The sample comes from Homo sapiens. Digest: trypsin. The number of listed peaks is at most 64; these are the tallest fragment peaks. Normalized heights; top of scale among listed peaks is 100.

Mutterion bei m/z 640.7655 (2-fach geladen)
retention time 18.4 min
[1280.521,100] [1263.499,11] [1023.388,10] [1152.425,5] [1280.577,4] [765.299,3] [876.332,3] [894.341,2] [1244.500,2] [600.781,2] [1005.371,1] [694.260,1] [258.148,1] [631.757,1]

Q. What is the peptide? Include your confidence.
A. KEEEAY[+79.9663]FER
Match confidence: 99%

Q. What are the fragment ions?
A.
258.148,b2+
631.757,parent-H2O++
694.260,y4+
765.299,y5+
876.332,y6-H2O+
894.341,y6+
1005.371,y7-H2O+
1023.388,y7+
1152.425,y8+
1280.521,parent+

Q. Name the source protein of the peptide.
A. Pre-mRNA-splicing factor 18 (PRPF18, Q99633), residues 36 to 44.

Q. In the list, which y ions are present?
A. y4, y5, y6, y7 and y8.